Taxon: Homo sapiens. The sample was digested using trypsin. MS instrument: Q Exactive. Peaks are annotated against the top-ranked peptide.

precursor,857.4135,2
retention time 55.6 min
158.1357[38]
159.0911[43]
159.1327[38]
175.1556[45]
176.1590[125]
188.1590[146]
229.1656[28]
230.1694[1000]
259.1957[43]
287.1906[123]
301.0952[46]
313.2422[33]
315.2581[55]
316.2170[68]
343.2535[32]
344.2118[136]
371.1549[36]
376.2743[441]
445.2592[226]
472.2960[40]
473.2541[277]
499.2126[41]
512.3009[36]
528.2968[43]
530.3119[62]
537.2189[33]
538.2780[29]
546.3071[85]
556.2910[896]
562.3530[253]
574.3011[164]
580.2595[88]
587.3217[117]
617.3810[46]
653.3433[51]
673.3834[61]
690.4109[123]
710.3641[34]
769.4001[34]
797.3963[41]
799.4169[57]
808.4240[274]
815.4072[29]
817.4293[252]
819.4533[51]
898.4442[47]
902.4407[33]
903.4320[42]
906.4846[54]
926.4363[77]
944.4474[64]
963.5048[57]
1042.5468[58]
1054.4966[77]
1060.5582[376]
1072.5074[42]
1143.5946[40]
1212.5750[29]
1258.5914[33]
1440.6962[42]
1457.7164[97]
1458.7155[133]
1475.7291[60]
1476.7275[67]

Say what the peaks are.
y1 = 376.2743; y2 = 562.3530; y3 = 690.4109; y4 = 819.4533; y5 = 906.4846; y6 = 963.5048; y7 = 1060.5582; b1 = 287.1906; b2 = 344.2118; b3 = 473.2541; y3-17 = 673.3834; y7-18 = 1042.5468; y8-98 = 1143.5946; b4-98 = 556.2910; b5-98 = 653.3433; b6-98 = 710.3641; b7-98 = 797.3963; b8-98 = 926.4363; b9-98 = 1054.4966; a1 = 259.1957; a2 = 316.2170; a3 = 445.2592; precursor-98^2 = 808.4240; int. PGSE = 371.1549; int. PGSEQ = 499.2126; immonium W = 159.0911; tag ion = 230.1694

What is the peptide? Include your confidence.
1. (tmt)-GGET(ph)PGSEQWK(tmt), 99%

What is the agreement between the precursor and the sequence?
The theoretical m/z is 857.4161, which gives an error of -3.0 ppm.

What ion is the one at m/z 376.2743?
The peak at m/z 376.2743 is the ion y1, which here means the last residue (K), charge 1+.